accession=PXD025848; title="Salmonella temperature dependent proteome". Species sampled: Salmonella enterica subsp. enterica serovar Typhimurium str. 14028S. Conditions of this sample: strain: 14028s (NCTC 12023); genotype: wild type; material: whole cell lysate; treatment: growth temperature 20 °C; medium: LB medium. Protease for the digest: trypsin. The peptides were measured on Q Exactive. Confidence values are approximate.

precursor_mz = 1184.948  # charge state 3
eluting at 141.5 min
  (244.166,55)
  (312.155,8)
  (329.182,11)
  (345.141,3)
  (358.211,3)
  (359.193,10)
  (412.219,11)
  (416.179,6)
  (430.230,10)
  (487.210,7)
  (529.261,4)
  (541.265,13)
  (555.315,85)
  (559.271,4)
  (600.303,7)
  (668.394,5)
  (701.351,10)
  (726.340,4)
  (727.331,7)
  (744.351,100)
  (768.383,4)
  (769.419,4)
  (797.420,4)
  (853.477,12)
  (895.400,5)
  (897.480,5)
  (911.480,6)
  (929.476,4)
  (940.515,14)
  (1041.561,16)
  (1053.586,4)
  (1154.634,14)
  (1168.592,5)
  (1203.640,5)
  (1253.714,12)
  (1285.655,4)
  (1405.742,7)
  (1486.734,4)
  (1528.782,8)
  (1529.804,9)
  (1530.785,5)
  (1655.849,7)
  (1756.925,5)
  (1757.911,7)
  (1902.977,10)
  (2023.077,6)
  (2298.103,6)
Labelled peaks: [(244.166, "y2"), (312.155, "int(PVD)"), (329.182, "b3"), (345.141, "int(TEN)"), (359.193, "y3"), (412.219, "b4-H2O"), (416.179, "int(ATEN)"), (430.230, "b4"), (541.265, "b5-H2O"), (555.315, "y5"), (559.271, "b5"), (668.394, "y6"), (726.340, "b7-H2O"), (727.331, "b7-NH3"), (744.351, "b7"), (853.477, "y8"), (940.515, "y9"), (1041.561, "y10"), (1154.634, "y11"), (1253.714, "y12"), (1528.782, "y15"), (1756.925, "y17"), (2023.077, "y20-H2O")]
Proposed peptides: {"(+43.01)-TIATENAPAAIGPYVQGVDLGSMVITSGQIPVDPK": "less likely, 35%"}